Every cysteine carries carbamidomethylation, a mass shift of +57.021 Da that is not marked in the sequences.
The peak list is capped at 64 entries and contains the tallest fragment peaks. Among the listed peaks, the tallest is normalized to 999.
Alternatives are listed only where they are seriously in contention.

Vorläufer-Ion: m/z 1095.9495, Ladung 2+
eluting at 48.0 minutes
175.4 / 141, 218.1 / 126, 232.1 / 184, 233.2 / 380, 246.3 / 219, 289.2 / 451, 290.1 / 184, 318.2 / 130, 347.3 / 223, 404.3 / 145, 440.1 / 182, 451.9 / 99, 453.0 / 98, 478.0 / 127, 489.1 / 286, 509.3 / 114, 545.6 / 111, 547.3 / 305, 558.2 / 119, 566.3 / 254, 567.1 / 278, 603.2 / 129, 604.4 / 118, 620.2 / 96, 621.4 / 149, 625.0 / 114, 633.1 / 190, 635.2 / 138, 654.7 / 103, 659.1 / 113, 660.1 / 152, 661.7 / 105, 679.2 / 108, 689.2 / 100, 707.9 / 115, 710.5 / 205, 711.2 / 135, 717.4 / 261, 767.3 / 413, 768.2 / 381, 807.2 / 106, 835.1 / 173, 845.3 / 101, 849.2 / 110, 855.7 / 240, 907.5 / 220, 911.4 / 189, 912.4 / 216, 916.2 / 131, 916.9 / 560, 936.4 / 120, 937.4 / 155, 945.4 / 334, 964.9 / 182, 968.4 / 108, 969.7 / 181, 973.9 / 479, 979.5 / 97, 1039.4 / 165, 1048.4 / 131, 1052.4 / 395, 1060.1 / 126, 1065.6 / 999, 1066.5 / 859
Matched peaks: 232.1 -> y2, 289.2 -> y3, 509.3 -> y5, 566.3 -> y6, 710.5 -> y8, 767.3 -> y9, 911.4 -> y11, 968.4 -> y12, 1065.6 -> y13, 945.4 -> y22^2, 246.3 -> b2, 620.2 -> b6, 1048.4 -> y13-NH3, 440.1 -> b5-NH3, 603.2 -> b6-NH3, 660.1 -> b7-NH3, 717.4 -> b8-NH3, 1052.4 -> b11-NH3, 218.1 -> a2, 1066.5 -> y13+i
Sequence: NMGGPYGGGN(+0.98)YGPGGSGGSGGYGGR
Match confidence: 70%
Runners-up: N(+0.98)MGGPYGGGNYGPGGSGGSGGYGGR [15%]
The fragments leave the site open.
Species: Mus musculus
Precursor neutral mass: 2189.884 Da

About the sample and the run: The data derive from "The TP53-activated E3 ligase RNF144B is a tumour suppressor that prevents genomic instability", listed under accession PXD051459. Origin (species): Mus musculus. Sample conditions: material: oncogene-expressing (E1A, HRas G12V) mouse embryonic fibroblasts; genotype: control shRNA (Renilla); medium: DMEM with 10% FBS. Digestion was done with trypsin. The mass spectrometer used was Orbitrap Eclipse, with HCD as the fragmentation method. Fragment masses are of low resolution, good to about 0.5 m/z.